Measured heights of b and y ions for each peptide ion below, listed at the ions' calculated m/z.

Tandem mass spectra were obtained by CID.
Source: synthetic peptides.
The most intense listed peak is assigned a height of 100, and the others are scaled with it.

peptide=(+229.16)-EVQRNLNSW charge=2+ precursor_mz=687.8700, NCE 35
1170.643,2 "b8"
1083.611,11 "b7"
1016.527,47 "y8"
969.568,10 "b6"
917.459,18 "y7"
856.484,5 "b5"
789.400,14 "y6"
742.441,12 "b4"
633.299,4 "y5"
586.340,94 "b3"
585.825,60 "b8(2+)"
542.309,100 "b7(2+)"
519.256,7 "y4"
485.288,15 "b6(2+)"
459.233,4 "y7(2+)"
458.281,24 "b2"
428.746,35 "b5(2+)"
406.172,5 "y3"
371.724,15 "b4(2+)"
359.213,39 "b1"
292.129,13 "y2"
205.097,3 "y1"

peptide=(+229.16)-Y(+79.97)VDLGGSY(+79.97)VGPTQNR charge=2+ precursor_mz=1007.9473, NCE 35
1840.776,7 "b14"
1726.733,2 "b13"
1598.674,1 "b12"
1542.695,9 "y14"
1497.627,1 "b11"
1443.626,11 "y13"
1400.574,16 "b10"
1343.552,33 "b9"
1328.599,62 "y12"
1244.484,3 "b8"
1215.515,25 "y11"
1158.494,19 "y10"
1101.472,9 "y9"
1014.440,3 "y8"
914.422,14 "b6"
857.401,20 "b5"
800.379,32 "b4"
771.411,21 "y7"
722.317,2 "y13(2+)"
687.295,100 "b3"
672.342,54 "y6"
664.803,2 "y12(2+)"
615.321,18 "y5"
608.261,3 "y11(2+)"
579.751,1 "y10(2+)"
572.268,13 "b2"
551.240,1 "y9(2+)"
518.268,2 "y4"
473.200,15 "b1"
417.220,5 "y3"

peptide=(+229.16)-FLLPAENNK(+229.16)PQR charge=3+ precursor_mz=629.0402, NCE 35
1395.791,1 "y10"
1282.707,13 "y9"
1185.654,1 "y8"
1128.625,6 "b8"
1114.617,3 "y7"
1014.582,4 "b7"
985.574,4 "y6"
900.539,28 "b6"
871.531,5 "y5"
856.001,40 "b11(2+)"
771.497,12 "b5"
757.488,5 "y4"
754.941,56 "y11(2+)"
743.445,72 "b9(2+)"
700.460,2 "b4"
698.399,31 "y10(2+)"
641.857,71 "y9(2+)"
603.407,83 "b3"
593.331,11 "y8(2+)"
557.812,11 "y7(2+)"
493.291,100 "y6(2+)"
490.323,42 "b2"
436.269,7 "y5(2+)"
400.230,31 "y3"
379.248,8 "y4(2+)"
377.239,28 "b1"
303.178,1 "y2"

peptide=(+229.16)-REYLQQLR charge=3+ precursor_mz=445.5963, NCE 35
1047.578,3 "b6"
949.510,2 "y7"
919.520,3 "b5"
820.468,8 "y6"
791.461,2 "b4"
678.377,2 "b3"
657.404,11 "y5"
580.835,75 "b7(2+)"
544.320,47 "y4"
524.293,100 "b6(2+)"
515.314,10 "b2"
475.259,6 "y7(2+)"
460.264,31 "b5(2+)"
416.262,28 "y3"
410.737,4 "y6(2+)"
396.234,16 "b4(2+)"
386.271,5 "b1"
339.692,8 "b3(2+)"
329.206,5 "y5(2+)"
288.203,9 "y2"
272.664,2 "y4(2+)"
258.161,16 "b2(2+)"
193.639,7 "b1(2+)"
175.119,25 "y1"

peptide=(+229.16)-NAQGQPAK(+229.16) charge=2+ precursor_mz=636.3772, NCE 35
928.541,14 "y7"
896.479,20 "b7"
857.504,12 "y6"
825.442,4 "b6"
729.446,64 "y5"
728.389,70 "b5"
672.424,3 "y4"
600.330,39 "b4"
544.366,100 "y3"
543.309,45 "b3"
447.313,7 "y2"
429.256,4 "y6(2+)"
415.250,26 "b2"
376.276,24 "y1"
365.226,1 "y5(2+)"
344.213,14 "b1"
336.716,2 "y4(2+)"

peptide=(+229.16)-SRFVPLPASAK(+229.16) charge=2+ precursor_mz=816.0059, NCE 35
1255.736,18 "b10"
1184.699,7 "b9"
1158.708,17 "y9"
1097.667,13 "b8"
1026.630,2 "b7"
1011.640,15 "y8"
929.577,34 "b6"
912.572,81 "y7"
719.440,29 "b4"
702.435,100 "y5"
657.908,6 "y10(2+)"
628.372,4 "b10(2+)"
620.372,10 "b3"
605.382,5 "y4"
592.853,6 "b9(2+)"
549.337,3 "b8(2+)"
534.345,22 "y3"
513.819,2 "b7(2+)"
473.303,14 "b2"
465.292,1 "b6(2+)"
447.313,13 "y2"
376.276,28 "y1"
317.202,2 "b1"

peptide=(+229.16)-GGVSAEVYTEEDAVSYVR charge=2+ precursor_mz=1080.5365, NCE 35
1985.954,10 "b17"
1873.881,3 "y17"
1816.860,4 "y16"
1723.822,3 "b15"
1717.792,24 "y15"
1636.790,17 "b14"
1630.760,11 "y14"
1559.722,16 "y13"
1537.722,10 "b13"
1466.685,68 "b12"
1430.680,33 "y12"
1351.658,13 "b11"
1331.611,38 "y11"
1222.615,14 "b10"
1168.548,22 "y10"
1093.573,9 "b9"
1067.500,6 "y9"
992.525,29 "b8"
938.458,23 "y8"
937.444,2 "y17(2+)"
908.934,5 "y16(2+)"
859.399,1 "y15(2+)"
829.462,48 "b7"
815.883,1 "y14(2+)"
809.415,17 "y7"
780.365,3 "y13(2+)"
730.393,54 "b6"
715.844,2 "y12(2+)"
694.388,100 "y6"
623.351,4 "y5"
601.351,13 "b5"
530.314,17 "b4"
524.283,7 "y4"
443.282,12 "b3"
437.251,2 "y3"
344.213,6 "b2"

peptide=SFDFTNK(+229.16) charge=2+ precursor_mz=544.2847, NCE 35
853.462,40 "y5"
738.435,37 "y4"
712.294,12 "b6"
598.251,30 "b5"
591.366,100 "y3"
500.769,5 "y6(2+)"
497.203,33 "b4"
490.319,97 "y2"
427.234,20 "y5(2+)"
376.276,44 "y1"
369.721,5 "y4(2+)"
350.135,42 "b3"
235.108,17 "b2"

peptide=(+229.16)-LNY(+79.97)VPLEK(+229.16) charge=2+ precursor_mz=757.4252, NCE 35
1171.596,28 "y7"
1138.575,31 "b7"
1057.553,12 "y6"
1009.532,29 "b6"
896.448,2 "b5"
814.524,15 "y5"
799.395,61 "b4"
715.455,100 "y4"
700.327,29 "b3"
618.402,4 "y3"
586.302,2 "y7(2+)"
529.280,72 "y6(2+)"
505.318,35 "y2"
457.297,13 "b2"
376.276,40 "y1"
358.231,2 "y4(2+)"
343.254,28 "b1"

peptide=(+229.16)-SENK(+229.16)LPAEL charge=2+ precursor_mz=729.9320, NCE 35
1142.662,3 "y8"
1030.630,23 "b5"
1013.619,9 "y7"
917.546,8 "b4"
899.576,3 "y6"
664.385,100 "b8(2+)"
599.863,31 "b7(2+)"
564.345,7 "b6(2+)"
560.288,3 "b3"
542.318,4 "y5"
515.818,62 "b5(2+)"
507.313,1 "y7(2+)"
459.276,23 "b4(2+)"
446.245,7 "b2"
429.234,8 "y4"
317.202,2 "b1"

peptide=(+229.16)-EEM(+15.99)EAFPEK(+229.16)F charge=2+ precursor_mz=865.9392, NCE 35
1372.666,6 "y9"
1243.623,11 "y8"
1208.534,20 "b8"
1096.588,10 "y7"
1079.492,2 "b7"
982.439,48 "b6"
967.545,31 "y6"
896.508,29 "y5"
835.370,56 "b5"
783.400,48 "b9(2+)"
764.333,18 "b4"
749.440,100 "y4"
652.387,3 "y3"
635.291,6 "b3"
523.344,34 "y2"
488.255,22 "b2"
359.213,10 "b1"

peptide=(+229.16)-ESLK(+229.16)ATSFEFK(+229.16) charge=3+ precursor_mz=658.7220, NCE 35
1451.815,3 "b9"
1058.572,17 "y7"
987.624,25 "b5"
916.587,3 "b4"
886.487,33 "y5"
808.477,53 "y10(2+)"
799.455,53 "y4"
764.961,17 "y9(2+)"
726.411,86 "b9(2+)"
708.419,17 "y8(2+)"
661.890,6 "b8(2+)"
652.387,100 "y3"
588.355,64 "b7(2+)"
559.329,8 "b3"
544.839,69 "b6(2+)"
523.344,75 "y2"
494.316,56 "b5(2+)"
458.797,39 "b4(2+)"
446.245,11 "b2"
376.276,28 "y1"
359.213,22 "b1"